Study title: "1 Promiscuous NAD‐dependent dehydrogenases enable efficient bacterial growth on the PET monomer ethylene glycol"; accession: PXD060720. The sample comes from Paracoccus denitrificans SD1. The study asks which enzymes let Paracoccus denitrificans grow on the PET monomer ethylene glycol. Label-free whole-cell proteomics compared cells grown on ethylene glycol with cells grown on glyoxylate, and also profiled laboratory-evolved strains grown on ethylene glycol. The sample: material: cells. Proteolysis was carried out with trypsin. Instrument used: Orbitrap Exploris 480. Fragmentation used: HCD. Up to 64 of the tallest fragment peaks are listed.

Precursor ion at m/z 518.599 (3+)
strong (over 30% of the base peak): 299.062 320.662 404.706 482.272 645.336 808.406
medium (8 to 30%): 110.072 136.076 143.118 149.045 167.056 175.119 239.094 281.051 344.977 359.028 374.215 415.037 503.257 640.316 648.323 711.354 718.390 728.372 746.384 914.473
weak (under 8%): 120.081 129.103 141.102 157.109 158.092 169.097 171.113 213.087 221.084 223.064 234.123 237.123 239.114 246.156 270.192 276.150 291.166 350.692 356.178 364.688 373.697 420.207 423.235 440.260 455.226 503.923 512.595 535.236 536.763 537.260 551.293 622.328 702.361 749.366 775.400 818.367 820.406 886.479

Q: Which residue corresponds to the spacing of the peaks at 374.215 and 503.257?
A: The observed gap, 129.042, agrees with the residue mass of glutamate (E), 129.043.

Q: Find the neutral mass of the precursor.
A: Using (m/z − 1.00728) × 3, the mass is 1552.775 Da.

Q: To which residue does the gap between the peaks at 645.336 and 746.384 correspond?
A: Subtraction gives 101.048, which matches the residue mass of threonine (T) (101.048).

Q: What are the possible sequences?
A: RLPDYTPAHEQAR
Confidence: 0.99

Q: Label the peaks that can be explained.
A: y1 = 175.12, y2 = 246.16, y3 = 374.22, y4 = 503.26, y5 = 640.32, y5²⁺ = 320.66, y6 = 711.35, y6²⁺ = 356.18, y7 = 808.41, y7²⁺ = 404.71, y8²⁺ = 455.23, y9²⁺ = 536.76, b2 = 270.19, b4 = 482.27, b5 = 645.34, b6 = 746.38, b6²⁺ = 373.70, b8 = 914.47, y1-H2O = 157.11, y1-NH3 = 158.09, b6-H2O = 728.37, b6-H2O²⁺ = 364.69, a6 = 718.39, a8 = 886.48, prec-H2O³⁺ = 512.60, PA-CO internal = 141.10, PA internal = 169.10, PD internal = 213.09, Imm-H = 110.07, Imm-Y = 136.08, y9²⁺ isotope = 537.26
Probably co-isolated: HTIAQANATLDESGK (3+, m/z 519.26): b2 = 239.11, y3 = 291.17, y4 = 420.21, b4 = 423.24, y5 = 535.24, b5 = 551.29, b6 = 622.33, y6 = 648.32, y7 = 749.37, y8 = 820.41